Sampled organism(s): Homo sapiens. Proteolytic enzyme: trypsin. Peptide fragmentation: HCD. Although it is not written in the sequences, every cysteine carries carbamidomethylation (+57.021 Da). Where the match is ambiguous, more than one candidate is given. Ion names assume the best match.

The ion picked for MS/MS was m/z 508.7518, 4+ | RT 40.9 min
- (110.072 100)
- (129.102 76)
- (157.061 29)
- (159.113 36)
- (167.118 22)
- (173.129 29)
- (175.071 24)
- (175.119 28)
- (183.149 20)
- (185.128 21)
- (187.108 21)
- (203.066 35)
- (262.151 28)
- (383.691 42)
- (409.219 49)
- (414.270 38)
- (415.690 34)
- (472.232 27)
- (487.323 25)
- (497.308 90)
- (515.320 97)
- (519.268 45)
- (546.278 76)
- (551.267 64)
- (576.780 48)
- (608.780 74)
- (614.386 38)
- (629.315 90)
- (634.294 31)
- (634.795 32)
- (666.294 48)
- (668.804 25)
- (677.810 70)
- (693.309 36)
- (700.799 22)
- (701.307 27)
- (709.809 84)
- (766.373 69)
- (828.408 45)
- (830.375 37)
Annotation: y(1) +R = 175.119 | y(2) +S = 262.151 | y(3) +F = 409.219 | y(4) +H = 546.278 | y(5) +M(+15.99) = 693.309 | y(6) +H = 830.375 | y(6)++ = 415.690 | y(7)++ +L = 472.232 | y(9)++ +GT = 551.267 | y(10)++ +D = 608.780 | y(11)++ +D = 666.294 | y(12)++ +S = 709.809 | b(4) = 414.270 | b(5) +T = 515.320 | b(6) +V = 614.386 | y(5)-CH4SO = 629.315 | y(6)-CH4SO = 766.373 | y(6)-CH4SO++ = 383.691 | y(9)-CH4SO++ = 519.268 | y(10)-CH4SO++ = 576.780 | y(11)-CH4SO++ = 634.294 | y(12)-CH4SO++ = 677.810 | y(12)-H2O++ = 700.799 | b(5)-H2O = 497.308 | a(5) = 487.323 | internal-VS-CO = 159.113 | internal-SD-CO = 175.071 | internal-VS = 187.108 | internal-SD = 203.066 | Imm-H = 110.072 | y(11)-CH4SO++ M+1 = 634.795 | y(12)-H2O++ M+1 = 701.307
Potential peptides:
- KVSVTVSDDGTLHM(+15.99)HFSR (confidence 99%)
Modified residues: oxidation on M14
Calculated mass: 2030.9844 Da
Neutral mass: 2030.978 Da
Order not fixed by the main ion series: K1-V4, G10-T11